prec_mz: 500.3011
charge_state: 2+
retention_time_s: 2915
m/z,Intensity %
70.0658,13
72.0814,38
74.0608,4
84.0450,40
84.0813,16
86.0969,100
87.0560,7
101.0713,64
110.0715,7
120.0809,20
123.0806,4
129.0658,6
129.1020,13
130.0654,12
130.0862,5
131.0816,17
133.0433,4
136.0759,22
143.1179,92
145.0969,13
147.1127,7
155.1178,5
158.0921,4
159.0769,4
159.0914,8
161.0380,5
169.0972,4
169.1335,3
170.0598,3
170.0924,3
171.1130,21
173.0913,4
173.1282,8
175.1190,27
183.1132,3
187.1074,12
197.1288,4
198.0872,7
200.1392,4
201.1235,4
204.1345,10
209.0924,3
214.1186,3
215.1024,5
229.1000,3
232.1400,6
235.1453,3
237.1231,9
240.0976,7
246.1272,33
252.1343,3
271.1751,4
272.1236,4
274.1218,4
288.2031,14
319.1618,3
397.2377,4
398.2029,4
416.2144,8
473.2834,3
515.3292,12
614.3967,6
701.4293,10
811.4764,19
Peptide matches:
1. GLQSVNILR 99%
Modifications: none; Formula: C43H78N14O13; Calculated mass: 998.5873 Da; Precursor mass error: +0.4 ppm; Intensity explained: 58%; Backbone bonds with an ion: 6 of 8; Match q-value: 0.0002; Neutral mass: 998.588 Da; Order taken from the database: G1-L2, N6-I7
Fragment assignments: imm L/I (86.0969) | a2 (143.1179) | imm Q (101.0713) | imm Q-17 (84.0450) | imm V (72.0814) | y1 (175.1190) | b2 (171.1130) | y7-18 (811.4764) | y2 (288.2031) | y4 (515.3292) | internal SV (187.1074) | y6 (701.4293) | imm N (87.0560) | y5 (614.3967) | y1-17 (158.0921) | a3 (271.1751) | internal SV-18 (169.0972) | internal VN (214.1186)

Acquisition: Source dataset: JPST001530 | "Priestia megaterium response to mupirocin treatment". The origin of the sample is Priestia megaterium NBRC 15308 = ATCC 14581. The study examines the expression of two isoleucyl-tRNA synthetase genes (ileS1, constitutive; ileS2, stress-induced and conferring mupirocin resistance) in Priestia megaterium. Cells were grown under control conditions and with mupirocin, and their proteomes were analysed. Experimental condition: strain: NBRC 15308 (ATCC 14581). Protease: trypsin. Measured on Q Exactive.